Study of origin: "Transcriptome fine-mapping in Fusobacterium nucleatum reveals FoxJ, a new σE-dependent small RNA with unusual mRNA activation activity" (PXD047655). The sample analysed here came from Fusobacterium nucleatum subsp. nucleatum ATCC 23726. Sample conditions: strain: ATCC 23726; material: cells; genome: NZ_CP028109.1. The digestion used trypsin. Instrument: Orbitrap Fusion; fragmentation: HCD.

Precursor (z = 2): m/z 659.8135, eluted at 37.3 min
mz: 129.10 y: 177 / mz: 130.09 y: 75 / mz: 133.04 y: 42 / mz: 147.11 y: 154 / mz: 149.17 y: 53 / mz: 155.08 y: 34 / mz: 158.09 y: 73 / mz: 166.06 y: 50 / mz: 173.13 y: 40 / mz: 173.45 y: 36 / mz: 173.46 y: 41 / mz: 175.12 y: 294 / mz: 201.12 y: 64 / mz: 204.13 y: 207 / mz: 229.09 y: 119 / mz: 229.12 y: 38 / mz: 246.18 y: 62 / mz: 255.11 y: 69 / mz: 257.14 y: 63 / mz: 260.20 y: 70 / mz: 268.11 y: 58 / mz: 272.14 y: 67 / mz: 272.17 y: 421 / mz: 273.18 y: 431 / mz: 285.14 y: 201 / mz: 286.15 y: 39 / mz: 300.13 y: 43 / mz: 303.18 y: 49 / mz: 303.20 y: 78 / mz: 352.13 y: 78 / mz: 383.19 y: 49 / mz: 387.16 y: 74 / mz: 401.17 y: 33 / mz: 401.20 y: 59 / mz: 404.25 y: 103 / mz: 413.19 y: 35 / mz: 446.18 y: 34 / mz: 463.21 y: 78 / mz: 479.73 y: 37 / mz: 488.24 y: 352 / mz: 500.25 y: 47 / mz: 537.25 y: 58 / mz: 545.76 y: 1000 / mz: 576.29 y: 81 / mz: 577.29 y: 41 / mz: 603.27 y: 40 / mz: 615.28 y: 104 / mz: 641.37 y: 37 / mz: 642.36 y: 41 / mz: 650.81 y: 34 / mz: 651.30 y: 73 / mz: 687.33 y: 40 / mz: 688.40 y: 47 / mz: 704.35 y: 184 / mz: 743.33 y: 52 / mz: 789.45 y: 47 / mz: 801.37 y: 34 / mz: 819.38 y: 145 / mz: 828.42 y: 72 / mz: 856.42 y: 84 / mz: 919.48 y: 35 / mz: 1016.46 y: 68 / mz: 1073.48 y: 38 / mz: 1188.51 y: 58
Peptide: LN(deam)DRDQLC(cam)QR
Posterior probability: 0.99
Alternatives: n/a
Modifications: deamidation on N2 and carbamidomethylation on C8
Chemical formula: C51H87N19O20S
Theoretical neutral mass: 1317.6095 Da
Cleavages seen: 9 of 9
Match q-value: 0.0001
Protein match: Phosphoribosylaminoimidazole-succinocarboxamide synthase (purC, Q8REV1)
Labelled peaks:
133.04 imm(C(cam))
158.09 y1-17
175.12 y1
201.12 a2
229.12 b2
272.14 DR internal
286.15 y2-17
303.18 y2
387.16 N(deam)DR internal
446.18 y3-17
463.21 y3
479.73 y7-17^2
488.24 y7^2
500.25 b4
537.25 y8-17^2
545.76 y8^2
576.29 y4
603.27 y9^2
615.28 b5
650.81 parent-18^2
651.30 parent-17^2
687.33 y5-17
704.35 y5
743.33 b6
801.37 y6-18
819.38 y6
828.42 a7
856.42 b7
1016.46 b8
1073.48 y8-17
1188.51 y9-17